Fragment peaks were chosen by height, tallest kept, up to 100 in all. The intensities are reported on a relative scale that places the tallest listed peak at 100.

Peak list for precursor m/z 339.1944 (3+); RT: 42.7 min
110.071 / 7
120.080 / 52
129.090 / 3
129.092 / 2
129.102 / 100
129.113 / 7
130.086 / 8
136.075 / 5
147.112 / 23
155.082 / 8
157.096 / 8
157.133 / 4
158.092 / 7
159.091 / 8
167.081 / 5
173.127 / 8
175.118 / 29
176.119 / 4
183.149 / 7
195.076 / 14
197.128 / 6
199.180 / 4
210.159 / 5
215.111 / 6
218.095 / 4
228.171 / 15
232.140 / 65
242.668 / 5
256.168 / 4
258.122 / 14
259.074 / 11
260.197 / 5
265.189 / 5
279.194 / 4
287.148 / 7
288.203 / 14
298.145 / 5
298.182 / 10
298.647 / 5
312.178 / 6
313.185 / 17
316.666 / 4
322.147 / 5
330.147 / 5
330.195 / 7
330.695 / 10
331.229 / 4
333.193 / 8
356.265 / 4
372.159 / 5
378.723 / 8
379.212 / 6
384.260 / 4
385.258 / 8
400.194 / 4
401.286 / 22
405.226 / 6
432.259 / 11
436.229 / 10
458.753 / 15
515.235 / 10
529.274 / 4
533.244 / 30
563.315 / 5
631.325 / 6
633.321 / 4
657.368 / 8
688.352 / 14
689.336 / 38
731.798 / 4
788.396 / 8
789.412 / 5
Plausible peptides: {"VKVGVN[-17.0265]GFGR": 0.75}
Observed mass: 1014.561 Da
Peaks accounted for: immonium F (120.080); immonium R (129.113); y1-NH3 (158.092); y1 (175.118); y1 isotope (176.119); b2-H2O (210.159); y2-NH3 (215.111); b2 (228.171); y2 (232.140); int. VGV (256.168); prec-H2O+++ (333.193); a4 (356.265); y3 (379.212); b4 (384.260); y4 (436.229); y9++ (458.753); y5 (533.244); b6-NH3 (563.315); y7 (689.336); y8 (788.396)

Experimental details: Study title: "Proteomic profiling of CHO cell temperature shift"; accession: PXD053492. The sample is from Cricetulus griseus. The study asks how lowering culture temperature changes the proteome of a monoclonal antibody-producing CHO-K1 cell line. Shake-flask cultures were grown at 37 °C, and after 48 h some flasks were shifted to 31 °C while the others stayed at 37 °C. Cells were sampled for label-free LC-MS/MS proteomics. The sample: strain: CHO-K1 (monoclonal antibody producing); material: cells; medium: SFM-II; treatment: temperature shift to 31 °C. The enzyme used for digestion was trypsin. Precursors were fragmented using HCD; instrument: Orbitrap Eclipse.